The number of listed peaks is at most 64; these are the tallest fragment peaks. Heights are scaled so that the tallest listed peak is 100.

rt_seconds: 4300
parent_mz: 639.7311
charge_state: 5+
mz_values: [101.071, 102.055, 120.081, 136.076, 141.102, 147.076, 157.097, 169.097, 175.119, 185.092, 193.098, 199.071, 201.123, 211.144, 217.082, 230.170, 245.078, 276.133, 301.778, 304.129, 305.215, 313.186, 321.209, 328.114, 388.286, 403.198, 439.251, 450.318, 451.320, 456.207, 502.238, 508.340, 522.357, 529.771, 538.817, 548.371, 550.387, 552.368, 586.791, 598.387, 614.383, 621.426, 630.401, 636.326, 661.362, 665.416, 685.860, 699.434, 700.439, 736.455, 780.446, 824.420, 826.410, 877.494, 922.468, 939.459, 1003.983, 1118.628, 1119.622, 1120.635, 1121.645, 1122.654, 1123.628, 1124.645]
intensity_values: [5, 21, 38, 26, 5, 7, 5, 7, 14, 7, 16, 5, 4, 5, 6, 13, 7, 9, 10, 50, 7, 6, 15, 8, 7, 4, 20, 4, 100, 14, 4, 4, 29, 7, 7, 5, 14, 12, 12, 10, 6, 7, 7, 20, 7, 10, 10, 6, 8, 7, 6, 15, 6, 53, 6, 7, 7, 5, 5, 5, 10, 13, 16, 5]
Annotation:
451.320,y1
522.357,y2
621.426,y3
736.455,y4
538.817,y8^2
661.362,b4
824.420,b5
529.771,b7^2
586.791,b8^2
636.326,b9^2
685.860,b10^2
313.186,int NVV
456.207,int PSGVD
102.055,imm E
120.081,imm F
136.076,imm Y
305.215,tag ion
Assignment: [TMTpro]-NNAGYPHNVVFDEDEIPSGVDVAK[TMTpro] 0.90
Chemical formula: C129[13C]14H218N32[15N]4O46; Theoretical neutral mass: 3193.6177 Da; Precursor error: +0.4 ppm; From protein: Plastocyanin major isoform, chloroplastic (DRT112, P42699); Protein positions: 99-122

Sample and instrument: The sample derives from Arabidopsis thaliana. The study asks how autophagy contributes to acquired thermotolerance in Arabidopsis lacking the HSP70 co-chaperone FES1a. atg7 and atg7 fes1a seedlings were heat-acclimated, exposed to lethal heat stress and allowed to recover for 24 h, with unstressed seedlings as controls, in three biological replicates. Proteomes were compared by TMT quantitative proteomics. Experimental condition: material: seedlings; medium: MS solid medium. Proteolytic enzyme: trypsin. Fragmentation: HCD; instrument: Q Exactive HF.